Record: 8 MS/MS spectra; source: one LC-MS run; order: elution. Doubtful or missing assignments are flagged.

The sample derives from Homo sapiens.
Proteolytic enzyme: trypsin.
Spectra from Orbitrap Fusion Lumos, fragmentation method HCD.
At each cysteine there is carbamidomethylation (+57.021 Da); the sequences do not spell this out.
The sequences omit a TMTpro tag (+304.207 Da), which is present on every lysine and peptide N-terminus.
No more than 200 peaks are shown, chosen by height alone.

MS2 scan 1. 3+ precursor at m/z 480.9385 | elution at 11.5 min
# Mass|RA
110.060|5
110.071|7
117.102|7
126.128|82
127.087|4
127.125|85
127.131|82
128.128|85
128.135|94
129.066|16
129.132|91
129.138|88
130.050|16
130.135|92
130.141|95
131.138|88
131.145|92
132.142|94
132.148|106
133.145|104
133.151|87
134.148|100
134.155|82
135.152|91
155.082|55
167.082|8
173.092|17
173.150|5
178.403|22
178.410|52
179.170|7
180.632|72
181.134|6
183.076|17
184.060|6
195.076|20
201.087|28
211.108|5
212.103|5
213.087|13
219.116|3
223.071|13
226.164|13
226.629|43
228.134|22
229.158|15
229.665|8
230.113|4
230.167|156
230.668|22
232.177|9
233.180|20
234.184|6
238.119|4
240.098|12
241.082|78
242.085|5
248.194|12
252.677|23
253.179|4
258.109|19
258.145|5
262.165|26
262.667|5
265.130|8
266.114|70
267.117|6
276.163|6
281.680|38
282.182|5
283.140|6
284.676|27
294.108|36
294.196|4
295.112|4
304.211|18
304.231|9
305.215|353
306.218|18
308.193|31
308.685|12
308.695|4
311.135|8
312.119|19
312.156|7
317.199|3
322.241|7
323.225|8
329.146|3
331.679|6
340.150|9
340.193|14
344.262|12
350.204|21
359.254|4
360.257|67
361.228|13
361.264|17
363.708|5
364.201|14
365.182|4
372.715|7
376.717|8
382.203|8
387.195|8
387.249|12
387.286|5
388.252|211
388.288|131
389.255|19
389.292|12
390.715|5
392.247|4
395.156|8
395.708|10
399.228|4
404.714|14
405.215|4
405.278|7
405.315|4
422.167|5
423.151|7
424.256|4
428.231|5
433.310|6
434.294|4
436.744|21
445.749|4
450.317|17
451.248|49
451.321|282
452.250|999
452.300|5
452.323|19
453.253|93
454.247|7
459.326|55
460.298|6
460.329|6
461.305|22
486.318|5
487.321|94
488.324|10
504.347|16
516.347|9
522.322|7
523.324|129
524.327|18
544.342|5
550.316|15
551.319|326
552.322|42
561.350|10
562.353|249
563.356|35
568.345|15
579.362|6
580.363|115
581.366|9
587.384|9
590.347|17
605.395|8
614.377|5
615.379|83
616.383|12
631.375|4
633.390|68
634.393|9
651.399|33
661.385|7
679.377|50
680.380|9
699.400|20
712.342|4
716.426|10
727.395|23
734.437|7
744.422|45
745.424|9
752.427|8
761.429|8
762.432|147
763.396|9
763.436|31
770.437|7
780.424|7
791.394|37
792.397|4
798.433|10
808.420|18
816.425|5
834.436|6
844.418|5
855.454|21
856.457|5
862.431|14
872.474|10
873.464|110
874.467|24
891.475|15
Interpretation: M[Oxidation]VQEAE[Dehydrated]K
Match confidence: 85%
What each peak is: 126.128 reporter ion, 127.125 reporter ion, 127.131 reporter ion, 128.128 reporter ion, 128.135 reporter ion, 129.132 reporter ion, 129.138 reporter ion, 130.135 reporter ion, 130.141 reporter ion, 131.138 reporter ion, 131.145 reporter ion, 132.142 reporter ion, 132.148 reporter ion, 133.145 reporter ion, 133.151 reporter ion, 134.148 reporter ion, 134.155 reporter ion, 135.152 reporter ion, 155.082 internal AE[Dehydrated]-CO, 173.092 internal EA-CO, 183.076 internal AE[Dehydrated], 201.087 internal EA, 226.164 y1++, 228.134 internal VQ, 230.113 internal QE-CO, 240.098 internal QE-H2O, 258.109 internal QE, 281.680 y2++, 282.182 y2++ isotope, 294.108 internal EAE[Dehydrated]-H2O, 295.112 internal EAE[Dehydrated]-H2O isotope, 305.215 intact tag, 306.218 intact tag isotope, 308.193 y3-H2O++, 308.685 y3-NH3++, 308.695 y3-H2O++ isotope, 311.135 internal QEA-H2O, 312.119 internal EAE[Dehydrated], 317.199 y3++, 329.146 internal QEA, 372.715 y4-H2O++, 424.256 a1, 433.310 y1-H2O, 434.294 y1-NH3, 436.744 y5-H2O++, 445.749 y5++, 451.321 y1, 452.250 b1, 452.323 y1 isotope, 453.253 b1 isotope, 487.321 b2-CH4SO, 488.324 b2-CH4SO isotope, 523.324 a2, 524.327 a2 isotope, 544.342 y2-H2O, 551.319 b2, 552.322 b2 isotope, 562.353 y2, 563.356 y2 isotope, 615.379 y3-H2O, 616.383 y3-H2O isotope, 633.390 y3, 634.393 y3 isotope, 679.377 b3, 680.380 b3 isotope, 744.422 y4-H2O, 745.424 y4-H2O isotope, 762.432 y4, 763.436 y4 isotope, 780.424 a4, 791.394 b4-NH3, 792.397 b4-NH3 isotope, 808.420 b4, 862.431 b5-NH3, 872.474 y5-H2O, 873.464 y5-NH3, 874.467 y5-NH3 isotope

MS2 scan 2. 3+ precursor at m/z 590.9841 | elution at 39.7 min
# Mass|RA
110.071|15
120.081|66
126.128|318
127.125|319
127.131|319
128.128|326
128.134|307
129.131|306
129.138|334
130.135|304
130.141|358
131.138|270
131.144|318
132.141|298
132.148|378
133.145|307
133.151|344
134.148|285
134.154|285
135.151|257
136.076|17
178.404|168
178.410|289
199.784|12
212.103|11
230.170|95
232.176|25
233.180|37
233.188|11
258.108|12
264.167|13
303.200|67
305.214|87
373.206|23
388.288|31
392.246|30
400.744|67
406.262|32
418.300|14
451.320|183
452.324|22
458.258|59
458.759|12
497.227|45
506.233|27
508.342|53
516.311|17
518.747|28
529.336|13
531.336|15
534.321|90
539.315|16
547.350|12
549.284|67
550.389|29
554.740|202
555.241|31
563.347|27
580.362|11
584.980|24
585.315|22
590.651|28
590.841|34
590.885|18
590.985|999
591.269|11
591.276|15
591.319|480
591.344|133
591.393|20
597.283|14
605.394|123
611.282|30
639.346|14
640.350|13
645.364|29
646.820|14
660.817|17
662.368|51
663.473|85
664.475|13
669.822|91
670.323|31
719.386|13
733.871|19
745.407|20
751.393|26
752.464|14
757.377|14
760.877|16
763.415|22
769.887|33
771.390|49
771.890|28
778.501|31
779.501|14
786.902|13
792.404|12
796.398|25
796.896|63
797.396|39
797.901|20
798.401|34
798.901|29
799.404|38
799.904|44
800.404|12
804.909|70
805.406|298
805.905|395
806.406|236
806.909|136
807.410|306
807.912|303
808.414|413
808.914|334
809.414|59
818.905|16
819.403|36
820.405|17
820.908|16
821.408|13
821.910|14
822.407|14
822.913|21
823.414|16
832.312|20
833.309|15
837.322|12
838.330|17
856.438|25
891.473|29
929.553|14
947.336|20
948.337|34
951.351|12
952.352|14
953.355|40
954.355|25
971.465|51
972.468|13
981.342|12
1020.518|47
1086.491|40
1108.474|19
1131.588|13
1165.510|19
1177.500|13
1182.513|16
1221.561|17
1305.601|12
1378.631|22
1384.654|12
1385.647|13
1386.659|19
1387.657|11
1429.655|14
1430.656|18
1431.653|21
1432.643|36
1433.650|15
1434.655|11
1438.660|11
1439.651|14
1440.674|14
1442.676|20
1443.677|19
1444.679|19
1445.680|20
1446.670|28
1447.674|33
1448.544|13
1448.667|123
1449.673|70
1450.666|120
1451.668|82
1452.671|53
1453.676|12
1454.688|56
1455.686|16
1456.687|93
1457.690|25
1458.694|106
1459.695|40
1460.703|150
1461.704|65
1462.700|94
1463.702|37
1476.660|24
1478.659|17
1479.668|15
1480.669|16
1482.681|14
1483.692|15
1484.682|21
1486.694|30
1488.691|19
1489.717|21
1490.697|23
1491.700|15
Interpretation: SFTSEDDLVK with a sodium ion in place of a proton (+21.982 Da) (unlocalised)
Match confidence: 40%
What each peak is: 120.081 F immonium, 126.128 reporter ion, 127.125 reporter ion, 127.131 reporter ion, 128.128 reporter ion, 128.134 reporter ion, 129.131 reporter ion, 129.138 reporter ion, 130.135 reporter ion, 130.141 reporter ion, 131.138 reporter ion, 131.144 reporter ion, 132.141 reporter ion, 132.148 reporter ion, 133.145 reporter ion, 133.151 reporter ion, 134.148 reporter ion, 134.154 reporter ion, 135.151 reporter ion, 305.214 intact tag, 392.246 b1, 400.744 y4++, 451.320 y1, 452.324 y1 isotope, 458.258 y5++, 458.759 y5++ isotope, 539.315 b2, 550.389 y2, 584.980 precursor-H2O+++, 585.315 precursor-H2O+++ isotope, 590.985 precursor+++, 591.319 precursor+++ isotope, 663.473 y3, 664.475 y3 isotope, 856.438 b5, 971.465 b6, 972.468 b6 isotope, 1108.474 b7, 1131.588 y7, 1221.561 b8

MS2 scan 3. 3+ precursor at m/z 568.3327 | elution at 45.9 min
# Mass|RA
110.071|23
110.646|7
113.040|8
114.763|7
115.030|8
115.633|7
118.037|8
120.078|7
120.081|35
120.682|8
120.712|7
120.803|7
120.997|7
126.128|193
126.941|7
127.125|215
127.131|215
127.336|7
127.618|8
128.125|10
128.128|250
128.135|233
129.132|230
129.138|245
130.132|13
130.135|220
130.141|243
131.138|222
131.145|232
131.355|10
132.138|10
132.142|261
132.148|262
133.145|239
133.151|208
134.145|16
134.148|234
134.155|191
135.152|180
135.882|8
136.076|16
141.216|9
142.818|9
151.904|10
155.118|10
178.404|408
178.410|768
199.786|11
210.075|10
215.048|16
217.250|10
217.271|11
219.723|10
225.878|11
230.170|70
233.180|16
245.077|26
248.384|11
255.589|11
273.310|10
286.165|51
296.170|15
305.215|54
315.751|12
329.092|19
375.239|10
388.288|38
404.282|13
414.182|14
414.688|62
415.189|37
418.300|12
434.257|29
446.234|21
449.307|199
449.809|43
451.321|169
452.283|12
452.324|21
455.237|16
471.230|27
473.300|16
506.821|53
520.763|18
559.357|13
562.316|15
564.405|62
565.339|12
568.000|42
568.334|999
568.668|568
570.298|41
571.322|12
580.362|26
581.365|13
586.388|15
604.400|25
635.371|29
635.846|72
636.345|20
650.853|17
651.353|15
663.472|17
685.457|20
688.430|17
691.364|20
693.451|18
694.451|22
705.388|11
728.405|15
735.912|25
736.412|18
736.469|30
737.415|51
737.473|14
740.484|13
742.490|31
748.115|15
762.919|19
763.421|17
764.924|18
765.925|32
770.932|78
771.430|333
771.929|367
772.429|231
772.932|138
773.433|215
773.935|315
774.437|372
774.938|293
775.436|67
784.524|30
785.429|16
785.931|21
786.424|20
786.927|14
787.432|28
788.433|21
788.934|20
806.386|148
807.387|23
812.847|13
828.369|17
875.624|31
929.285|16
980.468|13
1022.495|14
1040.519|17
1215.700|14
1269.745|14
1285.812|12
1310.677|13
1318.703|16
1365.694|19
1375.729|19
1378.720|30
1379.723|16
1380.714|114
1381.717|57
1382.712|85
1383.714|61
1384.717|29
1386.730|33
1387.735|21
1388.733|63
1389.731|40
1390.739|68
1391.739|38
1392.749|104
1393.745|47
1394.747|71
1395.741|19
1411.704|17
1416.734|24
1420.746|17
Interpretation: EQEDIVVLK and a sodium ion in place of a proton (+21.982 Da), position not fixed by the fragments
Match confidence: 40%
What each peak is: 126.128 reporter ion, 127.125 reporter ion, 127.131 reporter ion, 128.125 reporter ion, 128.128 reporter ion, 128.135 reporter ion, 129.132 reporter ion, 129.138 reporter ion, 130.132 reporter ion, 130.135 reporter ion, 130.141 reporter ion, 131.138 reporter ion, 131.145 reporter ion, 132.138 reporter ion, 132.142 reporter ion, 132.148 reporter ion, 133.145 reporter ion, 133.151 reporter ion, 134.145 reporter ion, 134.148 reporter ion, 134.155 reporter ion, 135.152 reporter ion, 305.215 intact tag, 434.257 b1, 451.321 y1, 452.324 y1 isotope, 506.821 y6++, 562.316 b2, 564.405 y2, 568.334 precursor+++, 568.668 precursor+++ isotope, 635.371 y8++, 663.472 y3, 691.364 b3, 828.369 b4, 875.624 y5, 1040.519 b6, 1269.745 y8

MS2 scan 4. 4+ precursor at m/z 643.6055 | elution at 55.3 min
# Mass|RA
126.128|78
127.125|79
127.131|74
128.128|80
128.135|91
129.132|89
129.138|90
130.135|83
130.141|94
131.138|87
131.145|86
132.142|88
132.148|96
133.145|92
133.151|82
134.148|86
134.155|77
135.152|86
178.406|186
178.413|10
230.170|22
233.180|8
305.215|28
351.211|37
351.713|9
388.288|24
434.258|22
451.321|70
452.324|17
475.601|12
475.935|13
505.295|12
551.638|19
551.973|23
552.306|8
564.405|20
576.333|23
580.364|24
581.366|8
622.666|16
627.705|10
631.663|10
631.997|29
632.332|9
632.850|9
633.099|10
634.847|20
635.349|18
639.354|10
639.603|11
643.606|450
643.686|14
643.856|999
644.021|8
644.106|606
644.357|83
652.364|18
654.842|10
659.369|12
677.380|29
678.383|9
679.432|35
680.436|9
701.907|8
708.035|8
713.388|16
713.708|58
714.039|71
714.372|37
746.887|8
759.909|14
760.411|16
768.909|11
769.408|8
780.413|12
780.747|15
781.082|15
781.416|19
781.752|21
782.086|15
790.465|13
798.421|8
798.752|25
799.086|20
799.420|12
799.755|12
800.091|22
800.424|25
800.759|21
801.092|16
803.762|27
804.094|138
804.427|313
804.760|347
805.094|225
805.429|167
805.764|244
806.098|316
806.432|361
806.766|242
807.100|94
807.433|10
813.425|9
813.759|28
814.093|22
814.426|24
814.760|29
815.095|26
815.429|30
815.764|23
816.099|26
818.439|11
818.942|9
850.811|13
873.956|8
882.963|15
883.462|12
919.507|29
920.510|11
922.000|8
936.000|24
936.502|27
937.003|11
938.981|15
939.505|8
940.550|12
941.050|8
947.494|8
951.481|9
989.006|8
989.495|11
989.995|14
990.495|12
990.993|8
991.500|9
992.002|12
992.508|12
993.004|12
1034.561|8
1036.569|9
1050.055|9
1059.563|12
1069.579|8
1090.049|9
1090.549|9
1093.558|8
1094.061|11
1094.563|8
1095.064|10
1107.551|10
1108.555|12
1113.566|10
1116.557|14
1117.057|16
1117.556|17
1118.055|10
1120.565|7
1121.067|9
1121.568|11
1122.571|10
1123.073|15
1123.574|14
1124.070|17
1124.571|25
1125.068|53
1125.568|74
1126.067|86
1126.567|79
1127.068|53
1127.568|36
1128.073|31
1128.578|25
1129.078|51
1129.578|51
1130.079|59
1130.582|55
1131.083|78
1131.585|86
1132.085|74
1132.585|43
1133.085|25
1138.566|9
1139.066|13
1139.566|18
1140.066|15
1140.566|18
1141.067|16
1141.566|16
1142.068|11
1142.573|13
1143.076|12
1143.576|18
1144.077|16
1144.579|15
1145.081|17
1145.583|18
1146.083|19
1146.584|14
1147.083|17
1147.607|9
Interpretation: no reliable match

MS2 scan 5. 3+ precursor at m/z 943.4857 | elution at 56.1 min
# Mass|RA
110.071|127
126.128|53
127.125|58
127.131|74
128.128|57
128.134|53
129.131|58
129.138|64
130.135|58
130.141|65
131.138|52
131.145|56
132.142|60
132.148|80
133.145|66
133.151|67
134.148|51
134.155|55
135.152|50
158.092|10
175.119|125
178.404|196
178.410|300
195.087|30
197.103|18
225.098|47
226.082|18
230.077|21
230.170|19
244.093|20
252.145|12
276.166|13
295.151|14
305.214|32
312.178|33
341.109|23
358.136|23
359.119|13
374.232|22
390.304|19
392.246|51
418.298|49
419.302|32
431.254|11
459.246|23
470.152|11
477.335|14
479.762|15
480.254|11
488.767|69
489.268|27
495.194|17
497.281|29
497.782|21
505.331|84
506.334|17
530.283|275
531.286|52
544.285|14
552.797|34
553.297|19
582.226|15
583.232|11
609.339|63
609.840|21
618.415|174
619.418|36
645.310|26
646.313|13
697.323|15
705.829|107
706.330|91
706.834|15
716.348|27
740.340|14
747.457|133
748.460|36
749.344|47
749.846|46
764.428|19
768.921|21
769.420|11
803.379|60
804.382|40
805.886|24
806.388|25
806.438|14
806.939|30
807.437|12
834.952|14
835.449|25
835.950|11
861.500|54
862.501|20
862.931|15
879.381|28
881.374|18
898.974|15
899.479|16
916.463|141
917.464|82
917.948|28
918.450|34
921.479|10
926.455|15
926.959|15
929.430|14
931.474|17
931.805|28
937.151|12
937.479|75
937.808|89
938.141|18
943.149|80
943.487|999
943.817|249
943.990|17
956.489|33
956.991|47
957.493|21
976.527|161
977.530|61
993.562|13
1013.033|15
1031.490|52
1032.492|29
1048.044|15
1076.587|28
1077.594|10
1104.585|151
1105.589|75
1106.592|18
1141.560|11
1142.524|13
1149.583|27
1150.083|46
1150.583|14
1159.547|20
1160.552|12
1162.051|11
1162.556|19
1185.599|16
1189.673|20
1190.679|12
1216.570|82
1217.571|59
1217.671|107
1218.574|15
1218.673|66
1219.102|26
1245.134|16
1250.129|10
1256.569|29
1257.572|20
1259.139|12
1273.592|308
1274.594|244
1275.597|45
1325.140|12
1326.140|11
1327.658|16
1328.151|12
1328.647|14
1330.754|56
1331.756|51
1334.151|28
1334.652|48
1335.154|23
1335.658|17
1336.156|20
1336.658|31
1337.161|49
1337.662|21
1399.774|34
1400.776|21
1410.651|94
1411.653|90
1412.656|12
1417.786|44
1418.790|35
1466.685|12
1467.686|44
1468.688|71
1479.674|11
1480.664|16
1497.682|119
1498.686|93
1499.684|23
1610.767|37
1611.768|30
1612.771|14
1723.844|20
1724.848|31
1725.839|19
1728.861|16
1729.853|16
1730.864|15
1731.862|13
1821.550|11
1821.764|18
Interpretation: SLLENDQLLSHGGQDLSADAFHR as its M+1 isotope
Match confidence: 99%
What each peak is: 110.071 H immonium, 126.128 reporter ion, 127.125 reporter ion, 127.131 reporter ion, 128.128 reporter ion, 128.134 reporter ion, 129.131 reporter ion, 129.138 reporter ion, 130.135 reporter ion, 130.141 reporter ion, 131.138 reporter ion, 131.145 reporter ion, 132.142 reporter ion, 132.148 reporter ion, 133.145 reporter ion, 133.151 reporter ion, 134.148 reporter ion, 134.155 reporter ion, 135.152 reporter ion, 158.092 y1-NH3, 175.119 y1, 195.087 internal HG, 197.103 internal SH-CO, 225.098 internal SH, 226.082 internal EN-H2O, 230.077 internal ND, 244.093 internal EN, 295.151 y2-NH3, 305.214 intact tag, 312.178 y2, 341.109 internal END-H2O, 358.136 internal NDQ, 359.119 internal END, 392.246 b1, 459.246 y3, 477.335 a2, 505.331 b2, 506.334 b2 isotope, 530.283 y4, 531.286 y4 isotope, 618.415 b3, 619.418 b3 isotope, 645.310 y5, 646.313 y5 isotope, 705.829 y13++, 706.330 y13++ isotope, 706.834 y13++ 2nd isotope, 716.348 y6, 740.340 y14-H2O++, 747.457 b4, 748.460 b4 isotope, 749.344 y14++, 749.846 y14++ isotope, 768.921 b11-H2O++, 769.420 b11-H2O++ isotope, 803.379 y7, 804.382 y7 isotope, 805.886 y15++, 806.388 y15++ isotope, 806.438 b12++, 806.939 b12++ isotope, 807.437 b12++ 2nd isotope, 834.952 b13++, 835.449 b13++ isotope, 835.950 b13++ 2nd isotope, 861.500 b5, 862.501 b5 isotope, 898.974 b14++, 899.479 b14++ isotope, 916.463 y8, 917.464 y8 isotope, 917.948 y17-NH3++, 918.450 y17-NH3++ isotope, 926.455 y17++, 926.959 y17++ isotope, 937.151 precursor-H2O+++, 937.479 precursor-NH3+++, 937.808 precursor-NH3+++ isotope, 938.141 precursor-NH3+++ 2nd isotope, 943.149 precursor+++, 943.487 precursor+++ isotope, 943.817 precursor+++ 2nd isotope, 956.489 b15++, 956.991 b15++ isotope, 957.493 b15++ 2nd isotope, 976.527 b6, 977.530 b6 isotope, 1013.033 b16++, 1031.490 y9, 1032.492 y9 isotope, 1048.044 b17-NH3++, 1076.587 a7, 1077.594 a7 isotope, 1104.585 b7, 1105.589 b7 isotope, 1106.592 b7 2nd isotope, 1142.524 y10-NH3, 1149.583 b19++, 1150.083 b19++ isotope, 1150.583 b19++ 2nd isotope, 1159.547 y10, 1160.552 y10 isotope, 1162.051 y21++, 1162.556 y21++ isotope, 1189.673 a8, 1190.679 a8 isotope, 1216.570 y11, 1217.571 y11 isotope, 1217.671 b8, 1218.574 y11 2nd isotope, 1218.673 b8 isotope, 1250.129 b21-NH3++, 1256.569 y12-NH3, 1257.572 y12-NH3 isotope, 1273.592 y12, 1274.594 y12 isotope, 1275.597 y12 2nd isotope, 1330.754 b9, 1331.756 b9 isotope, 1399.774 b10-H2O, 1400.776 b10-H2O isotope, 1410.651 y13, 1411.653 y13 isotope, 1412.656 y13 2nd isotope, 1417.786 b10, 1418.790 b10 isotope, 1479.674 y14-H2O, 1480.664 y14-NH3, 1497.682 y14, 1498.686 y14 isotope, 1499.684 y14 2nd isotope, 1610.767 y15, 1611.768 y15 isotope, 1612.771 y15 2nd isotope, 1723.844 y16, 1724.848 y16 isotope, 1725.839 y16 2nd isotope

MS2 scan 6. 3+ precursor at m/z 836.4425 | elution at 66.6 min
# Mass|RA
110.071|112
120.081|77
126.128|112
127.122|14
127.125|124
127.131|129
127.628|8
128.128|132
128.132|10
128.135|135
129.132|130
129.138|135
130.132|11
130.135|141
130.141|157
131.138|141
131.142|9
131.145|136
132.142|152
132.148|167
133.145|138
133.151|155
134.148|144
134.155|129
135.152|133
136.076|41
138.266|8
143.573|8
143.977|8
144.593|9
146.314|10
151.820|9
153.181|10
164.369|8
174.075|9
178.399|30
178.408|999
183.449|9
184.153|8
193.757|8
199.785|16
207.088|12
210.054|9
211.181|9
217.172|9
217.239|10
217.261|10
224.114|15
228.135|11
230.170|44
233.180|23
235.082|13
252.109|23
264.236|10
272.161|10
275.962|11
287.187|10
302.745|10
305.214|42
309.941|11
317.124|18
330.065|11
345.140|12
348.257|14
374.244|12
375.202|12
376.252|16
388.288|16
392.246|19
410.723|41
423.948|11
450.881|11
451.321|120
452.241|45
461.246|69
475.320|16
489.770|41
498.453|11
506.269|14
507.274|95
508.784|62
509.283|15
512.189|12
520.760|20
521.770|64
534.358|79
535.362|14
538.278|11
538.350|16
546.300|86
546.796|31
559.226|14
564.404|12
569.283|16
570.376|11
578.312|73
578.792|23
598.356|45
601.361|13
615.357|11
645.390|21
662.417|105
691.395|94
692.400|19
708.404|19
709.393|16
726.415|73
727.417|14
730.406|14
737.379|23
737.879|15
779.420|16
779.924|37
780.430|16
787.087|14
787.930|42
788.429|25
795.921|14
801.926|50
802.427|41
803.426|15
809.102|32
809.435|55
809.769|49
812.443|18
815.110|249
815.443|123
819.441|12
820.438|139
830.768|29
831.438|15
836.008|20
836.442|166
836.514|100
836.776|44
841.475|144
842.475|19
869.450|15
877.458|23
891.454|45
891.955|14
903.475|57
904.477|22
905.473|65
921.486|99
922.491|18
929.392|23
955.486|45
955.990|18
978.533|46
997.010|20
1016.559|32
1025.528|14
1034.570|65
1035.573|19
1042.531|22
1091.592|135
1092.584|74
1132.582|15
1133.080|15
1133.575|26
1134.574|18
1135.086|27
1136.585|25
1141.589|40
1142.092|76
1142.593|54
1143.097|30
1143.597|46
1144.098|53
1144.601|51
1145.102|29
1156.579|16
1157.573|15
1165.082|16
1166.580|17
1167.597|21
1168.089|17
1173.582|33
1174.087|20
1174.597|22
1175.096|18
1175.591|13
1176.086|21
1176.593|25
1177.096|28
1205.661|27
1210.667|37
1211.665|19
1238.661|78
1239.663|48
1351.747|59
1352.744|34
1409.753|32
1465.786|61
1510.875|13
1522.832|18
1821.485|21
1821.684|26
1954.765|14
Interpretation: not identified

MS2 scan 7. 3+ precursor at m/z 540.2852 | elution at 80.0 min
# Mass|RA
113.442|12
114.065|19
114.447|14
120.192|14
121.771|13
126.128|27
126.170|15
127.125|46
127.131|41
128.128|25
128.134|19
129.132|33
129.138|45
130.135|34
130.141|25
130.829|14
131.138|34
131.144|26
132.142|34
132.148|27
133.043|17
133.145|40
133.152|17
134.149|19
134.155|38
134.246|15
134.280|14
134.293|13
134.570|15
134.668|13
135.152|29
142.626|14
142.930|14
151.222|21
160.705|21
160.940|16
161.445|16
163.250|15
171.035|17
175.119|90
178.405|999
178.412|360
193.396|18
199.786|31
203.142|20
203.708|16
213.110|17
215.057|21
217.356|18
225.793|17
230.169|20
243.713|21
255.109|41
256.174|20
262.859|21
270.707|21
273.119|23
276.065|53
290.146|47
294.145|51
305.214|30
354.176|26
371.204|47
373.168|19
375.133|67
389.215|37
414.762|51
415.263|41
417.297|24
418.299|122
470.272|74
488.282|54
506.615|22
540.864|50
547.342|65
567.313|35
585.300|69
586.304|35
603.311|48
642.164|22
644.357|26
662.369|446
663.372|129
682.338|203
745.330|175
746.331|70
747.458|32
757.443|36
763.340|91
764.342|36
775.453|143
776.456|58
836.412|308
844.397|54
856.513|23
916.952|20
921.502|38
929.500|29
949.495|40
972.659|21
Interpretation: unknown

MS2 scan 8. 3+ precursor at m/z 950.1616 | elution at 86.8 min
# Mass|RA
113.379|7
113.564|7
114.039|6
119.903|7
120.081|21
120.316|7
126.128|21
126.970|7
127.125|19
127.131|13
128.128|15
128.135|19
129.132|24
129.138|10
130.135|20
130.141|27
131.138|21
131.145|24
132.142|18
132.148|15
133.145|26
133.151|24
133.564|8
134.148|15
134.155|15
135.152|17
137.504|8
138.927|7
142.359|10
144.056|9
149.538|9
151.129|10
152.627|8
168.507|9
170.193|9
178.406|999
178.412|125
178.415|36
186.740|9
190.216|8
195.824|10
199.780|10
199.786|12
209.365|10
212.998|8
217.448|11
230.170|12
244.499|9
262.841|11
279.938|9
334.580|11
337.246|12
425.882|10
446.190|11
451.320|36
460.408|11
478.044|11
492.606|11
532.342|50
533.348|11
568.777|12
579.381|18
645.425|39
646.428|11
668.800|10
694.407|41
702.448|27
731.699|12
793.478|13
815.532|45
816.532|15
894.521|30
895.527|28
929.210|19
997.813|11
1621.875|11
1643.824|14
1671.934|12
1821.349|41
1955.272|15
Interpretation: GAVIGIDDEDDSTFTITVDQK as its M+1 isotope
Match confidence: 90%
What each peak is: 120.081 F immonium, 126.128 reporter ion, 127.125 reporter ion, 127.131 reporter ion, 128.128 reporter ion, 128.135 reporter ion, 129.132 reporter ion, 129.138 reporter ion, 130.135 reporter ion, 130.141 reporter ion, 131.138 reporter ion, 131.145 reporter ion, 132.142 reporter ion, 132.148 reporter ion, 133.145 reporter ion, 133.151 reporter ion, 134.148 reporter ion, 134.155 reporter ion, 135.152 reporter ion, 451.320 y1, 532.342 b3, 533.348 b3 isotope, 579.381 y2, 645.425 b4, 646.428 b4 isotope, 694.407 y3, 702.448 b5, 793.478 y4, 815.532 b6, 816.532 b6 isotope, 894.521 y5, 895.527 y5 isotope